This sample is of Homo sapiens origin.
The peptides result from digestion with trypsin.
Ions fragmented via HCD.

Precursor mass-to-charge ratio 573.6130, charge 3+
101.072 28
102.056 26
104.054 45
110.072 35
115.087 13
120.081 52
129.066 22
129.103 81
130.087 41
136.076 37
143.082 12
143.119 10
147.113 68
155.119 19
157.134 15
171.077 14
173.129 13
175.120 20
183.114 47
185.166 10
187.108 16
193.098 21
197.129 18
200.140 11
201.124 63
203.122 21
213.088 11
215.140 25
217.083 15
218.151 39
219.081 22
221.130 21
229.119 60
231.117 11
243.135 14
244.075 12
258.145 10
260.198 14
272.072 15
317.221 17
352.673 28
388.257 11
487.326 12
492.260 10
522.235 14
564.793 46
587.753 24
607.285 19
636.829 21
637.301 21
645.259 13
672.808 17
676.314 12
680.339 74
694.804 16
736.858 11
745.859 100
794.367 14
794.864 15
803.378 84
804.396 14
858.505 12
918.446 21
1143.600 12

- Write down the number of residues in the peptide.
  Peptide length = 14 residues.

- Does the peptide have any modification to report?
  No.

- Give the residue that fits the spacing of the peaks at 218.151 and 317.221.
  Delta = 99.070; match: valine (V) (residue mass 99.068).

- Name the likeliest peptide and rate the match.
  1. LDMSEFQERHEVAK - high

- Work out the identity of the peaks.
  [(147.113, "y1+"), (218.151, "y2+"), (317.221, "y3+"), (1143.600, "y9+"), (636.829, "y10++"), (680.339, "y11++"), (745.859, "y12++"), (803.378, "y13++"), (229.119, "b2+"), (129.103, "y1-H2O+"), (130.087, "y1-NH3+"), (200.140, "y2-H2O+"), (736.858, "y12-H2O++"), (794.367, "y13-H2O++"), (794.864, "y13-NH3++"), (201.124, "a2+"), (217.083, "int SE"), (219.081, "int MS"), (101.072, "immonium Q"), (102.056, "immonium E"), (104.054, "immonium M"), (110.072, "immonium H"), (120.081, "immonium F")]

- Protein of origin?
  Mitochondrial disaggregase (CLPB, Q9H078), residues 409 to 422.

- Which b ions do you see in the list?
  b2.

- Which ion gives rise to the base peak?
  It is y12++ at m/z 745.859: the last 12 residues (MSEFQERHEVAK), charge 2+.